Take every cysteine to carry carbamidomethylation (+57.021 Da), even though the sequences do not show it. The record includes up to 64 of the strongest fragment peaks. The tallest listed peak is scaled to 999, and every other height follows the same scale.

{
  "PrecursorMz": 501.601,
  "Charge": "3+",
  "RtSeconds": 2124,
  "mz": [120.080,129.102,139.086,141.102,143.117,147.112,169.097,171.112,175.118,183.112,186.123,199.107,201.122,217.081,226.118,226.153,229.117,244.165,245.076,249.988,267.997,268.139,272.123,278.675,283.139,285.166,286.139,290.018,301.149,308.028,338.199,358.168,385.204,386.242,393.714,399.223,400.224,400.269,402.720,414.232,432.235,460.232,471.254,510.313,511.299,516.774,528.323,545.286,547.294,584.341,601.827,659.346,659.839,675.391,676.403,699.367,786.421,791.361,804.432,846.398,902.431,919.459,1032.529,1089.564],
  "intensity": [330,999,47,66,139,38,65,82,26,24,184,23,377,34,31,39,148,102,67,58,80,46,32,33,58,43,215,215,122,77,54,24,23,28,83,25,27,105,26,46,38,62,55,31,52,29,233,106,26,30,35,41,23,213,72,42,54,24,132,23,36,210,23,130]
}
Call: GKDIGLDEFQRPK
Confidence: confident
Modified residues: none
Elemental formula: C66H107N19O21
Calculated monoisotopic mass: 1501.7889 Da
Explained intensity: 83%
Backbone bonds with an ion: 11 of 12
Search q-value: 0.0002
Source protein: Putative NiFe hydrogenase small subunit (hupS, A0A088NA13)
Taxon: Nitrospira moscoviensis
Measured neutral mass: 1501.781 Da
Explained peaks: 147.112 [y1], 244.165 [y2], 400.269 [y3], 528.323 [y4], 675.391 [y5], 338.199 [y5++], 804.432 [y6], 402.720 [y6++], 919.459 [y7], 460.232 [y7++], 516.774 [y8++], 1089.564 [y9], 545.286 [y9++], 601.827 [y10++], 659.346 [y11++], 186.123 [b2], 301.149 [b3], 414.232 [b4], 471.254 [b5], 584.341 [b6], 699.367 [b7], 129.102 [y1-H2O], 226.153 [y2-H2O], 510.313 [y4-H2O], 511.299 [y4-NH3], 786.421 [y6-H2O], 393.714 [y6-H2O++], 902.431 [y7-NH3], 169.097 [b2-NH3], 283.139 [b3-H2O], 199.107 [b4-NH3++], 143.117 [int IG-CO], 171.112 [int IG], 201.122 [int DI-CO], 217.081 [int DE-CO], 229.117 [int DI], 245.076 [int DE], 285.166 [int QR], 286.139 [int DIG], 399.223 [int DIGL], 432.235 [int FQR], 120.080 [imm F]

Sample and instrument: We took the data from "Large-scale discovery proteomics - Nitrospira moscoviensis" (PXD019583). The sample is from Nitrospira moscoviensis. Sample conditions: run type: fraction series; strain: M-1; genome: NZ_CP011801.1; material: cells; medium: NOB mineral salts medium with nitrite; setting: membrane bioreactor, steady state; extract: soluble protein fraction, high pH reversed-phase fractionated; fraction: high pH fraction 3. Digestion was done with trypsin. Mass spectrometer used: Q Exactive.